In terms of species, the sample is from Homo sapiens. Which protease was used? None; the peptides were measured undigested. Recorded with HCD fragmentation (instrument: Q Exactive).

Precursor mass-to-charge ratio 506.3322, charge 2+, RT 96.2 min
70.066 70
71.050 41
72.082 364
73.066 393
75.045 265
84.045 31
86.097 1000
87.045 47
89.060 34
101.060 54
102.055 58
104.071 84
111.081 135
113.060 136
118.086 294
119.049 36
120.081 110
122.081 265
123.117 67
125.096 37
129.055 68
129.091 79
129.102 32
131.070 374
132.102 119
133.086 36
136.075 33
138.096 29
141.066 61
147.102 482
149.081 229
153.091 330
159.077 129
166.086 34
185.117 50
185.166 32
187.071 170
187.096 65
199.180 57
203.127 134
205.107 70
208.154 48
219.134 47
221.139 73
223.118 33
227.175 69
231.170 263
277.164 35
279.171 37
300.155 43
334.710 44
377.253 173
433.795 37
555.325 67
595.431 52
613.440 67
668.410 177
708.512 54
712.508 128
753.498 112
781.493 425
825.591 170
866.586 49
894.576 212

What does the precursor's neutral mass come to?
With 1.00728 as the proton mass, (m/z − 1.00728) × 2 = 1010.650 Da.

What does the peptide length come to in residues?
Number of residues: 9.

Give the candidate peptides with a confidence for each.
GELVRLILV
Posterior probability: 0.99
Other candidates: none in contention

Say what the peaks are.
ion	m/z
y1	118.086
y2	231.170
y5	613.440
y6	712.508
y7	825.591
b2	187.071
b3	300.155
b5	555.325
b6	668.410
b6 2+	334.710
b7	781.493
b8	894.576
a2	159.077
a7	753.498
a8	866.586
LI-CO internal	199.180
LI internal	227.175
V immonium	72.082
E-H2O immonium	84.045
L/I immonium	86.097
E immonium	102.055

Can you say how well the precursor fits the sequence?
The deviation from the calculated m/z of 506.3317 is +1.0 ppm.

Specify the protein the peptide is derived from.
Hexokinase-1 (HK1, P19367), residues 303 to 311 (shared; other genes: 1).